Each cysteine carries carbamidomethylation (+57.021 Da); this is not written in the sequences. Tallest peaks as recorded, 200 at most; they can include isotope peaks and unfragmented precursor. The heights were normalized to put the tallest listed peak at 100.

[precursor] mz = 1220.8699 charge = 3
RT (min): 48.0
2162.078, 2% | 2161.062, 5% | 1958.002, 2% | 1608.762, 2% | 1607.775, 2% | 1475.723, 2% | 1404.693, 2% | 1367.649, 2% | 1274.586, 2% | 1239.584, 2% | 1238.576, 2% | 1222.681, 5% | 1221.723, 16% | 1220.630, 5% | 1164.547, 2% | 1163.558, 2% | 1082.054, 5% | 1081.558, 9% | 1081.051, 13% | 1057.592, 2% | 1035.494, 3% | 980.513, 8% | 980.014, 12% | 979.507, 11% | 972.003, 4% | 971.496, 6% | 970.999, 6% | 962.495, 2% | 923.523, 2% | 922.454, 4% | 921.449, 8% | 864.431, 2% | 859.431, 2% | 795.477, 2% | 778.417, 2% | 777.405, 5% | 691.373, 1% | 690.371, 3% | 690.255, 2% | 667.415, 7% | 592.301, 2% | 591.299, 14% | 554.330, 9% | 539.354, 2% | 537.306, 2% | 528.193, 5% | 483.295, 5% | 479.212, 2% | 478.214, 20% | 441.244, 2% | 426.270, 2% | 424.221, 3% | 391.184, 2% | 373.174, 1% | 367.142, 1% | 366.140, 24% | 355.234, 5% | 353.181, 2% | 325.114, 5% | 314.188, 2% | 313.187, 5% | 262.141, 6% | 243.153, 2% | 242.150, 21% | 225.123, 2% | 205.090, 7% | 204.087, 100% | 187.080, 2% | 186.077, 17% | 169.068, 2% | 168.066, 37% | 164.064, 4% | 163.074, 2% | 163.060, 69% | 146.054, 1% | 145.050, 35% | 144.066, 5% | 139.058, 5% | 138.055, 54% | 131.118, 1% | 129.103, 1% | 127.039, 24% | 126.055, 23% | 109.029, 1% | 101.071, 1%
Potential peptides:
#1 LQLQALQQN[Glycan:HexNAc2Hex8]GSSVLSEDK	90%
PTMs: an N-glycan of composition HexNAc2Hex8 on N9 | Formula: C146H246N26O81 | Error: -1.4 ppm | Protein: Angiotensin-converting enzyme 2 (ACE2, Q9BYF1) | Residues: 95-112 | Taxon: Homo sapiens | Precursor neutral mass: 3659.588 Da | Order not fixed by the main ion series: L1-Q2, D17-K18
Peak assignments: 101.07 -> imm Q; 129.10 -> y1-H2O+; 138.06 -> ox HexNAc fragment; 139.06 -> ox HexNAc fragment isotope; 144.07 -> ox HexNAc fragment; 168.07 -> ox HexNAc-2H2O; 169.07 -> ox HexNAc-2H2O isotope; 186.08 -> ox HexNAc-H2O; 187.08 -> ox HexNAc-H2O isotope; 204.09 -> ox HexNAc; 205.09 -> ox HexNAc isotope; 225.12 -> b2-NH3+; 242.15 -> b2+; 243.15 -> b2+ isotope; 262.14 -> y2+; 313.19 -> internal-LQA; 314.19 -> internal-LQA isotope; 355.23 -> b3+; 366.14 -> ox HexHexNAc; 367.14 -> ox HexHexNAc isotope; 373.17 -> y3-H2O+; 391.18 -> y3+; 426.27 -> internal-LQAL; 441.24 -> internal-QLQA; 478.21 -> y4+; 483.30 -> b4+; 528.19 -> ox Hex2HexNAc; 537.31 -> b5-NH3+; 554.33 -> b5+; 591.30 -> y5+; 592.30 -> y5+ isotope; 667.42 -> b6+; 690.37 -> y6+; 691.37 -> y6+ isotope; 777.41 -> y7+; 795.48 -> b7+; 864.43 -> y8+; 921.45 -> y9+; 922.45 -> y9+ isotope; 923.52 -> b8+; 979.51 -> Y0++; 980.01 -> Y0++ isotope; 980.51 -> Y0++ 2nd isotope; 1035.49 -> y10+; 1081.05 -> Y1++; 1081.56 -> Y1++ isotope; 1082.05 -> Y1++ 2nd isotope; 1163.56 -> y11+; 1274.59 -> y12-NH3+; 1404.69 -> y13+; 1475.72 -> y14+; 1958.00 -> Y0+; 2161.06 -> Y1+; 2162.08 -> Y1+ isotope

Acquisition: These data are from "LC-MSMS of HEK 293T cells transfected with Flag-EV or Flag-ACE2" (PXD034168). In terms of species, the sample is from Homo sapiens. Affinity purification–mass spectrometry to identify proteins interacting with the SARS-CoV-2 entry receptor ACE2. HEK293T cells were transfected with Flag-tagged ACE2 or Flag empty vector, lysates were immunoprecipitated with anti-FLAG beads, and the whole gel lane was analysed in two replicates per condition. The digest was prepared with trypsin. For these measurements the instrument was Q Exactive HF and fragmentation was done by HCD.